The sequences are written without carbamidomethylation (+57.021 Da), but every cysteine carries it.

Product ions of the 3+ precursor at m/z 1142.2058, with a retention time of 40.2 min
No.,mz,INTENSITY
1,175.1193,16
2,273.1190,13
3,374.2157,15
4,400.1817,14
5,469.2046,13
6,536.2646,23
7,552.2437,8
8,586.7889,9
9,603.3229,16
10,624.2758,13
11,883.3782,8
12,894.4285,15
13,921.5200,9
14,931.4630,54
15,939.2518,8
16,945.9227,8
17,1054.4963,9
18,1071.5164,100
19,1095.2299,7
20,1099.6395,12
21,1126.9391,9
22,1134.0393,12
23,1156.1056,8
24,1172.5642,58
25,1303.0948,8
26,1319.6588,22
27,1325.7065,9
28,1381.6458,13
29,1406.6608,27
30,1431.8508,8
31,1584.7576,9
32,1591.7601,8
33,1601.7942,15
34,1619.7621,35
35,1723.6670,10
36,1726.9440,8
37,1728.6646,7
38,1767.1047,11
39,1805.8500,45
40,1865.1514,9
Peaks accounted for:
m/z 175.1193: y1 +R
m/z 374.2157: y3 +AQ
m/z 603.3229: y5 +TQ
m/z 1071.5164: y9
m/z 536.2646: y9^2+
m/z 1172.5642: y10 +T
m/z 586.7889: y10^2+
m/z 1406.6608: y12 +SF
m/z 1805.8500: y16
m/z 273.1190: b3 +[Carbamyl]-SAA
m/z 624.2758: b6 +VDH
m/z 931.4630: b9 +PPL
m/z 1619.7621: b16
m/z 1054.4963: y9-NH3
m/z 894.4285: y16-H2O^2+
m/z 469.2046: b5-H2O
m/z 400.1817: int TPSN
Leading candidate: [Carbamyl]-SAAVDHPPLPQTSSSTPSNTSFTPNQETQAQR
How sure: 90%
Not ruled out: none in contention
Formula: C142H222N44O55; Intensity explained: 68%; Bonds covered: 10 of 31; Protein: Myeloid cell nuclear differentiation antigen (MNDA, P41218); Protein positions: 167-198; Observed mass: 3423.596 Da

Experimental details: Source species: Homo sapiens. Experimental condition: clinical group: histologically normal; time: adult; material: monocytes; extract: basic reversed-phase peptide fractionation; method: basic reversed-phase fractionation, LTQ Orbitrap Elite; fraction: 16. The data were collected using HCD fragmentation.